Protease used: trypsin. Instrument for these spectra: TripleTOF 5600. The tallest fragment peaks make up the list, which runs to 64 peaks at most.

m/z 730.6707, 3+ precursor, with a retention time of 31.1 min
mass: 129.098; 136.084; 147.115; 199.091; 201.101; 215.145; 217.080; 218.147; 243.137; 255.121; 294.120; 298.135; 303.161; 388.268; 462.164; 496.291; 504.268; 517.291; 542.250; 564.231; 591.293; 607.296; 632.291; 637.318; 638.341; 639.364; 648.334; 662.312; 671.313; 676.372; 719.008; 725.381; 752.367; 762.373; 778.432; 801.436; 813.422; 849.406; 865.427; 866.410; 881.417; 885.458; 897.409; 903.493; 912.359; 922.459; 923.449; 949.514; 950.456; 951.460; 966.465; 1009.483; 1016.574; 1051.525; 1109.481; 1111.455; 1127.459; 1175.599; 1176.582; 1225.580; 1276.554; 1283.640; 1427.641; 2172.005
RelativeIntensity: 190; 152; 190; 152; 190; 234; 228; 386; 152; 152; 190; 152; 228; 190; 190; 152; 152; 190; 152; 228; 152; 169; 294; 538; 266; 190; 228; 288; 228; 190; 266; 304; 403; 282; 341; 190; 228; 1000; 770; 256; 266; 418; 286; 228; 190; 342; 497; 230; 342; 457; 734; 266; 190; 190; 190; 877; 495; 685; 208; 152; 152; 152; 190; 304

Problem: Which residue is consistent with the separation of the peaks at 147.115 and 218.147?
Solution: The spacing of 71.032 matches alanine (A), whose residue mass is 71.037.

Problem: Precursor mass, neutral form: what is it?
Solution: The m/z less the proton mass (1.00728), all multiplied by 3, is 2188.990 Da.

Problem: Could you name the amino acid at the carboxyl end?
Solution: The residue is lysine (K).

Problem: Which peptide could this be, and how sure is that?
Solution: SEYKM(ox)EIDDLTSNMEAVAK
Est. probability: 0.99

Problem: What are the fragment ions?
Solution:
| m/z | ion |
|---|---|
| 147.115 | y1 |
| 218.147 | y2 |
| 517.291 | y5 |
| 648.334 | y6 |
| 762.373 | y7 |
| 849.406 | y8 |
| 950.456 | y9 |
| 217.080 | b2 |
| 897.409 | b7 |
| 1127.459 | b9 |
| 564.231 | b9(2+) |
| 1276.554 | y12-NH3 |
| 462.164 | int SNME |

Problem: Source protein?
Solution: Myosin heavy chain, fast skeletal muscle (A0A8P4GDF1), residues 1205 to 1223 (not unique: other genes encoding it, 15).

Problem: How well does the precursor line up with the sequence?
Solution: The calculated m/z equals 730.6695; accordingly, the error equals +1.6 ppm.